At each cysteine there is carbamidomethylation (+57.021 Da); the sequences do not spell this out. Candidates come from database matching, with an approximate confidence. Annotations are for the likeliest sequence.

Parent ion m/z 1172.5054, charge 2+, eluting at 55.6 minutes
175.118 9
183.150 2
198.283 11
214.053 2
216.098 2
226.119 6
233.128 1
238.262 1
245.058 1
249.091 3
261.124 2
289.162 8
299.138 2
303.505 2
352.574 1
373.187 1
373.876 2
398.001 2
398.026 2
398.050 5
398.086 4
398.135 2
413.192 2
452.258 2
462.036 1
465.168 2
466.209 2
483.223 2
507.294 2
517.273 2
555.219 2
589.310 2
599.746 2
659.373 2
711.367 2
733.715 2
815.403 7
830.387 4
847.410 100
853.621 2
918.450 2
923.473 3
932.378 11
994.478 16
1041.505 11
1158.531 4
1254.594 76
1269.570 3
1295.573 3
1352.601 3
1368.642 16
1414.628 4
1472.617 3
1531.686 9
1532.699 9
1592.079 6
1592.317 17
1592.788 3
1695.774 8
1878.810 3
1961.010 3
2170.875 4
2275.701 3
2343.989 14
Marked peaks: 175.12 -> y1 +R; 466.21 -> y4 +GM[Dioxidation]A; 847.41 -> y9; 994.48 -> y10 +F; 1254.59 -> y12 +PY; 1368.64 -> y13 +N; 1531.69 -> y14 +Y; 249.09 -> b2 +TM[Oxidation]; 465.17 -> b4 +SE; 1878.81 -> b17; 830.39 -> y9-NH3; 2343.99 -> precursor; 233.13 -> internal PY-CO; 261.12 -> internal PY; 1532.70 -> y14 M+1
Ranking:
1. TM[Oxidation]SEGQYYNPYFPGGGIGM[Dioxidation]AR, probability 40%
Precursor neutral mass: 2342.996 Da

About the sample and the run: The specimen is from Schistosoma mansoni. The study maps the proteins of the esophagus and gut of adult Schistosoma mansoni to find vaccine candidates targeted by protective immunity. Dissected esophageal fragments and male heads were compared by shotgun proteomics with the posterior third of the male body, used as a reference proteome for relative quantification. Sample details: material: esophageal fragment; time: adult, 45 days after mouse infection. The digest was prepared with trypsin.